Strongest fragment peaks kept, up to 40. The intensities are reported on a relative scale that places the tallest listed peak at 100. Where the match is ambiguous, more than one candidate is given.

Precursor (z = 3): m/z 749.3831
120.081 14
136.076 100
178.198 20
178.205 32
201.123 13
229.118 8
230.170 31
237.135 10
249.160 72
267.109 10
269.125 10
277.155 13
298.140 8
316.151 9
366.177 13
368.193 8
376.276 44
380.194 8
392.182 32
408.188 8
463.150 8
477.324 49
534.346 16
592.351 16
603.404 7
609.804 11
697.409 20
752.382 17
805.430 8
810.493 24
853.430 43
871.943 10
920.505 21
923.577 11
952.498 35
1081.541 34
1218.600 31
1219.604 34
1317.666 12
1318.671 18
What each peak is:
136.076 → imm. Y
201.123 → internal-VT
229.118 → internal-ID
230.170 → whole tag
237.135 → internal-VH
249.160 → a2
267.109 → internal-HE
269.125 → internal-GPN
277.155 → b2
366.177 → internal-VHE
368.193 → internal-PNGV
376.276 → y1
392.182 → b3
477.324 → y2
592.351 → y3
609.804 → y8^2
752.382 → y4
853.430 → y5
952.498 → y6
1081.541 → y7
1218.600 → y8
1219.604 → y8 iso1
1317.666 → y9
1318.671 → y9 iso1
Best hit: YIDLGPNGVVHEVTC(cam)DTK(tmt)
ID confidence: 99%
Next best: none
Modifications: carbamidomethylation on C15 and a TMT 6/10/11-plex tag on K18; Calculated mass: 2245.1252 Da; Precursor mass error: +1.0 ppm; Bond coverage: 11 of 17; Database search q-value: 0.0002; Precursor neutral mass: 2245.127 Da

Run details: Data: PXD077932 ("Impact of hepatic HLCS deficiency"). Sample origin: Mus musculus. Experimental condition: run type: fraction series; material: liver; genotype: Hlcs floxed; time: 24 h fasted; tmt mix: eGFP-injected control and iCre-injected Hlcs liver knockout; fraction: 18. Protease used: trypsin. The fragmentation method was HCD, and the measurements were made on Orbitrap Fusion Lumos.